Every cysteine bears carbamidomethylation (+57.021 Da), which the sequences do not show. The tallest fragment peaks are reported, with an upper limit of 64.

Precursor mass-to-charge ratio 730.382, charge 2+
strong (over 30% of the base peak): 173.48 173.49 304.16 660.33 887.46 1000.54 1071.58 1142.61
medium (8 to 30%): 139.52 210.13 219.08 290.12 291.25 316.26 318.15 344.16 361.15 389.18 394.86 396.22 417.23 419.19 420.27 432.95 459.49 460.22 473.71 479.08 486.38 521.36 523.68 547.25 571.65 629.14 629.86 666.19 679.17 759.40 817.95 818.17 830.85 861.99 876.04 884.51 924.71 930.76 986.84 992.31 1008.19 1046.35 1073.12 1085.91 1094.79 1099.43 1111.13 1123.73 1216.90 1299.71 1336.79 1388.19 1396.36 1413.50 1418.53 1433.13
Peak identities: 290.12 is internal AM(ox)A | 304.16 is y2 | 318.15 is b3 | 361.15 is internal AM(ox)AA | 389.18 is b4 | 396.22 is b5-CH4SO | 419.19 is y3 | 460.22 is b5 | 547.25 is y4 | 660.33 is y5 | 759.40 is y6 | 887.46 is y7 | 1000.54 is y8 | 1071.58 is y9 | 1142.61 is y10
Peptide: VAM(ox)AALQVLQDER
How sure: confident
Mods: oxidation on M3; Formula: C61H106N18O21S; Calculated monoisotopic mass: 1458.7501 Da; Protein: Ornithine aminotransferase (CHLRE_11g474800v5, A8JFR4); Residues: 337-349; Organism: Chlamydomonas reinhardtii; Measured neutral mass: 1458.749 Da; Residues whose order the peaks leave open: V1-M3, E12-R13

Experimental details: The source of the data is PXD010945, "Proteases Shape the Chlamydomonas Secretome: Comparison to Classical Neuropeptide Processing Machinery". Species of origin: Chlamydomonas reinhardtii. The sample: material: soluble secretome of mating gametes; extract: SDS-PAGE gel slice, tryptic digest. Digested with trypsin. Fragment spectra were generated by HCD and measured on Orbitrap Fusion.